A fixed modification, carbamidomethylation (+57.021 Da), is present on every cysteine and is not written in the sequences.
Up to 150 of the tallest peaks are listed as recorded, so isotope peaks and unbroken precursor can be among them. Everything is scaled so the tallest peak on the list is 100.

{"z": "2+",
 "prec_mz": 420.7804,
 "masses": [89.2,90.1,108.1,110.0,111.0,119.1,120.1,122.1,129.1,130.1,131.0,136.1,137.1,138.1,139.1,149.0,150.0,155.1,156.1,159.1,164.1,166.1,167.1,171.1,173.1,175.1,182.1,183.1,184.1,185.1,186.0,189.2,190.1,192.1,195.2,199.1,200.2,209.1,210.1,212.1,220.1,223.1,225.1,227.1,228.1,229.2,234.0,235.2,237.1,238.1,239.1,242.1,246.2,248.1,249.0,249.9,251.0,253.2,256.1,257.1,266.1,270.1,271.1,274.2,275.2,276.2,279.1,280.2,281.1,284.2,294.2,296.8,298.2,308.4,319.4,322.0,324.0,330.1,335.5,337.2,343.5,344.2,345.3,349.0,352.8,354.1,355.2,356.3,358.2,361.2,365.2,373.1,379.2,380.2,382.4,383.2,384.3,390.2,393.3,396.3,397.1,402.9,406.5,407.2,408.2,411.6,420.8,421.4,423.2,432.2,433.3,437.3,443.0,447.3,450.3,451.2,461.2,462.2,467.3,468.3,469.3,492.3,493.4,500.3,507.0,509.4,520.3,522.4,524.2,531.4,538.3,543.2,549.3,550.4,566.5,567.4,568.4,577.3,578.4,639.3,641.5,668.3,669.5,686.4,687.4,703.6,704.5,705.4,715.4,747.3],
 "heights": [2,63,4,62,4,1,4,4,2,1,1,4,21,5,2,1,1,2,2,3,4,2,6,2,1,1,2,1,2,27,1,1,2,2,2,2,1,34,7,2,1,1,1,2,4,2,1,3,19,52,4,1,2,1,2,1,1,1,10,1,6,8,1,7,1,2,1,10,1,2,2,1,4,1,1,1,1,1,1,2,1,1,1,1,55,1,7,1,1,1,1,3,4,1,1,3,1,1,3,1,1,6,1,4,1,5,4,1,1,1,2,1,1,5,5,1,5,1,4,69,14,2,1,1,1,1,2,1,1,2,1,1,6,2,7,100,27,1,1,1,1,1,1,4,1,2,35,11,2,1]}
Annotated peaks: y1 +R(+10.01) (185.1); y2 +L (298.2); y4 +GL (468.3); y5 +V (567.4); y6 +H (704.5); y6++ (352.8); b2 +K(+8.01)H (274.2); y1-H2O (167.1); y2-H2O (280.2); y3-H2O (393.3); y5-H2O (549.3); b2-H2O (256.1); b3-H2O (355.2); a2 (246.2); Imm-H (110.0); b3-H2O M+1 (356.3); y4 M+1 (469.3); y5 M+1 (568.4); y6 M+1 (705.4)
Hits:
  K(+8.01)HVGLLR(+10.01) 0.99
PTMs: a heavy SILAC label on K1 and a heavy SILAC label on R7; Monoisotopic mass: 839.5460 Da; Precursor mass error: +0.3 ppm; Explained intensity: 51%; Backbone bonds with an ion: 5 of 6; Source protein: Double-strand break repair protein MRE11 (MRE11, P49959); Measured neutral mass: 839.546 Da

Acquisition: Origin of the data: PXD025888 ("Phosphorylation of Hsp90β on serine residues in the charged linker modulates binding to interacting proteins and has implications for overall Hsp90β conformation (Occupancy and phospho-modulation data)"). The sample was sourced from Homo sapiens. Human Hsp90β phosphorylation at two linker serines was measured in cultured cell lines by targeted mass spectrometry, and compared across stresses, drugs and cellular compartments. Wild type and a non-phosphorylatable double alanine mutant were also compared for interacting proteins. The peptides were measured on Orbitrap Fusion. Expect fragment mass errors of up to 0.5 m/z.